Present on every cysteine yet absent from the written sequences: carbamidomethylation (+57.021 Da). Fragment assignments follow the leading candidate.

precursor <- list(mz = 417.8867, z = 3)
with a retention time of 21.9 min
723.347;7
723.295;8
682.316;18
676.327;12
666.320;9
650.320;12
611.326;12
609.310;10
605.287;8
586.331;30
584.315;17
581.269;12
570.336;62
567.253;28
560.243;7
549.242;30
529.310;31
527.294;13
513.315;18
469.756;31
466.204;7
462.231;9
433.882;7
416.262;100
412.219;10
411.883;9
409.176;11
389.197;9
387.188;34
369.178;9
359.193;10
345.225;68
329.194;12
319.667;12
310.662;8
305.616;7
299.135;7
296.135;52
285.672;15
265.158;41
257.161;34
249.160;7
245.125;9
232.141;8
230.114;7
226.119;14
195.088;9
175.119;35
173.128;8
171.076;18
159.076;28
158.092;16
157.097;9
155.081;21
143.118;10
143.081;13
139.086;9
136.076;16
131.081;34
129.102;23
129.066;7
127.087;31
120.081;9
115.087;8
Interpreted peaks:
175.119  y1 +R
345.225  y3 +GI
416.262  y4 +A
529.310  y5 +P[Oxidation]
265.158  y5++
586.331  y6 +G
159.076  b2 +TG
296.135  b3 +H
466.204  b5 +P[Oxidation]G
567.253  b6 +T
666.320  b7 +V
723.347  b8 +G
158.092  y1-NH3
469.756  y10-H2O++
549.242  b6-H2O
131.081  a2
411.883  precursor-H2O+++
129.066  AG internal
129.102  VG-CO internal
143.081  P[Oxidation]G-CO internal
157.097  VG internal
171.076  P[Oxidation]G internal
195.088  GH internal
299.135  GP[Oxidation]AG internal
412.219  precursor-H2O+++ M+1
Suggested sequence: TGHP[Oxidation]GTVGP[Oxidation]AGIR (0.75)
Neutral mass: 1250.638 Da

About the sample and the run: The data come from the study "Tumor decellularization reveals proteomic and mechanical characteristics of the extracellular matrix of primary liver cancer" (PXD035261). This one is from Homo sapiens. The digestion used trypsin. The spectra come from Orbitrap Fusion Lumos, and fragmentation was by HCD.